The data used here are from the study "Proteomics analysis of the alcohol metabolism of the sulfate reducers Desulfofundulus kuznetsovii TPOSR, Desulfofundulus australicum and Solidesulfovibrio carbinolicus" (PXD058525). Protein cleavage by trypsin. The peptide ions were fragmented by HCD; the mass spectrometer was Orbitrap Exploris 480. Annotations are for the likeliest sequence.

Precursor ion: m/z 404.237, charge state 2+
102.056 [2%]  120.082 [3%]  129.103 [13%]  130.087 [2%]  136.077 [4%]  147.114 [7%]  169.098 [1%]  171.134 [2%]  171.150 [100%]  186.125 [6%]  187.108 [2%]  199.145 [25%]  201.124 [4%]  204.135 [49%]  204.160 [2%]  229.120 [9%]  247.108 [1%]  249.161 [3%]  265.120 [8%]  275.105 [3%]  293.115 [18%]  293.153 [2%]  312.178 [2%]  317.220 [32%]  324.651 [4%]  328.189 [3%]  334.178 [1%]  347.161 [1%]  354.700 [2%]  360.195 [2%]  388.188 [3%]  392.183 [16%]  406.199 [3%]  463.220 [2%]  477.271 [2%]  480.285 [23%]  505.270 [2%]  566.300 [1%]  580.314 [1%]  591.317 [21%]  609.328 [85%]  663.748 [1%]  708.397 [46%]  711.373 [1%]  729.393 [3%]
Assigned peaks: immonium E = 102.056 | y1-H2O = 129.103 | y1-NH3 = 130.087 | immonium Y = 136.077 | y1 = 147.114 | a2 = 171.150 | y2-H2O = 186.125 | y2-NH3 = 187.108 | b2 = 199.145 | int. VE-CO = 201.124 | y2 = 204.135 | int. VE = 229.120 | int. EY-CO = 265.120 | int. EY-H2O = 275.105 | int. EY = 293.115 | y3 = 317.220 | b3 = 328.189 | int. YIG = 334.178 | y6²⁺ = 354.700 | int. EYI-H2O = 388.188 | int. VEY = 392.183 | int. EYI = 406.199 | int. EYIG = 463.220 | y4 = 480.285 | int. VEYI = 505.270 | y5-H2O = 591.317 | y5 = 609.328 | y6 = 708.397
Rank 1: VVEYIGK
ID confidence: 0.99
PTMs: none
Monoisotopic mass: 806.4538 Da
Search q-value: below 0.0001
Observed mass: 806.459 Da
Order taken from the database: none